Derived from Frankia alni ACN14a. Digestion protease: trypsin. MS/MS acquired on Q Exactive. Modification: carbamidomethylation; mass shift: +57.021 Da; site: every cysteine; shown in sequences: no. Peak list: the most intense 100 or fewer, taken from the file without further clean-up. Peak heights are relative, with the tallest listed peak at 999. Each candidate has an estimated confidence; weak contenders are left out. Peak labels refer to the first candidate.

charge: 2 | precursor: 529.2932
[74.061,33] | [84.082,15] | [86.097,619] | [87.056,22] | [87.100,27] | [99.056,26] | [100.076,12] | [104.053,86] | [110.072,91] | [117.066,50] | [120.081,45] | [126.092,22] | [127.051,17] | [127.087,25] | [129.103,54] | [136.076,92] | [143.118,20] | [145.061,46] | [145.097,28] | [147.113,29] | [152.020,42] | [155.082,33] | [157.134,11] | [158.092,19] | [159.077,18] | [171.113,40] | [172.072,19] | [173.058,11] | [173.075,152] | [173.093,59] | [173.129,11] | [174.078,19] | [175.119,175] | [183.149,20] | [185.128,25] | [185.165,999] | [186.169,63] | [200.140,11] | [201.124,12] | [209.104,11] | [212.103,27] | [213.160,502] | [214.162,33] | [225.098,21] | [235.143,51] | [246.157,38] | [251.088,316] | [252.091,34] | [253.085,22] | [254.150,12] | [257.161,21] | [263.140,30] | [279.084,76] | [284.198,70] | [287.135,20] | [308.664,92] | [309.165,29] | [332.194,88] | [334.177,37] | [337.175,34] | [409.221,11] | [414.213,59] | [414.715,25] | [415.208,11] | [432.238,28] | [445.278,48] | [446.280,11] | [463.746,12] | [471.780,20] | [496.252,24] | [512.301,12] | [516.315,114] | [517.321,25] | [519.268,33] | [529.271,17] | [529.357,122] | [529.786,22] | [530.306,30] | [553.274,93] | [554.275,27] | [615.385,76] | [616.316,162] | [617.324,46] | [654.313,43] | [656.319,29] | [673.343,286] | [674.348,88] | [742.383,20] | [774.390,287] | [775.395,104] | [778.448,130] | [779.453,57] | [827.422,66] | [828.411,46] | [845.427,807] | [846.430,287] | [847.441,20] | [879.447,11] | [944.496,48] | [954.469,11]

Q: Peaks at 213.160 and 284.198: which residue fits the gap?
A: Observed 71.038, residue mass 71.037, matched to alanine (A).

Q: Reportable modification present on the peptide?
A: No, none to report.

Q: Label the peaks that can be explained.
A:
y1 +R 175.119
y2 +A 246.157
y3 +W 432.238
y4 +S 519.268
y5 +P 616.316
y5^2+ 308.664
y6 +G 673.343
y6^2+ 337.175
y7 +T 774.390
y8 +A 845.427
y9 +V 944.496
b2 +LV 213.160
b3 +A 284.198
y1-NH3 158.092
y3-NH3 415.208
y6-NH3 656.319
y8-H2O 827.422
y8-H2O^2+ 414.213
y9-H2O^2+ 463.746
a2 185.165
int(GP-CO) 127.087
int(VA-CO) 143.118
int(AT-CO) 145.097
int(GP) 155.082
int(TG) 159.077
int(VA) 171.113
int(AT) 173.093
imm. T 74.061
imm. L/I 86.097
imm. L/I isotope 87.100
a2 isotope 186.169
b2 isotope 214.162
y5^2+ isotope 309.165
y8-H2O^2+ isotope 414.715
y5 isotope 617.324
y6 isotope 674.348
y7 isotope 775.395
y8 isotope 846.430
y8 2nd isotope 847.441

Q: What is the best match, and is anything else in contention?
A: LVATGPSWAR, confident, 99%

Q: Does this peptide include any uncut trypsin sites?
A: Missed cleavages: none.

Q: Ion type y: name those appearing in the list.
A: y1, y2, y3, y4, y5, y6, y7, y8 and y9.